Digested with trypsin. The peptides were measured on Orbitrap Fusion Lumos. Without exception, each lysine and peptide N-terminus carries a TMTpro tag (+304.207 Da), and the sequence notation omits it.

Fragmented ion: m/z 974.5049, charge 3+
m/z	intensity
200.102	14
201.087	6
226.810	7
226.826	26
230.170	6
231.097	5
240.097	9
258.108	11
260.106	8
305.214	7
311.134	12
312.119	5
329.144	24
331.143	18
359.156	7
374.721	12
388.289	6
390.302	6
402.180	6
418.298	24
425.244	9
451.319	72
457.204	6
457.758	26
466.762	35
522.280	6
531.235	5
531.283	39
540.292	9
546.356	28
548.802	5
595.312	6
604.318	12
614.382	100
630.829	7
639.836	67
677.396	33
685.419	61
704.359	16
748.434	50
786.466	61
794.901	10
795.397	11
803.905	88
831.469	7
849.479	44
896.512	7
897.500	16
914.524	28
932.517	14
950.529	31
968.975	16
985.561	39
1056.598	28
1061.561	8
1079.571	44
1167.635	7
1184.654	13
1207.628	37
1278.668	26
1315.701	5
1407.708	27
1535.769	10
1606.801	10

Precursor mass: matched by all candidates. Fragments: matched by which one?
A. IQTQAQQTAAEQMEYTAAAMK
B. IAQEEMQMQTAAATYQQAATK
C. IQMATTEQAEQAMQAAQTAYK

Candidate C, IQMATTEQAEQAMQAAQTAYK. The b and y ion matches total 4 for A, 2 for B and 21 for C.

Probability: 99%
Ions assigned:
y1	451.319
y2	614.382
y3	685.419
y4	786.466
y5	914.524
y6	985.561
y7	1056.598
y8	1184.654
y9	1315.701
b1	418.298
b2	546.356
b3	677.396
b4	748.434
b5	849.479
b6	950.529
b7	1079.571
b8	1207.628
b9	1278.668
b10	1407.708
b11	1535.769
b12	1606.801
y5-H2O	896.512
y5-NH3	897.500
y8-NH3	1167.635
b5-H2O	831.469
b6-H2O	932.517
b7-H2O	1061.561
a1	390.302
internal QA	200.102
internal AE	201.087
internal TE	231.097
internal EQ-H2O	240.097
internal EQ	258.108
internal QM	260.106
internal EQA-H2O	311.134
internal EQA	329.144
internal QMA	331.143
internal TEQ	359.156
internal AMQA	402.180
internal QAEQ	457.204
whole tag	305.214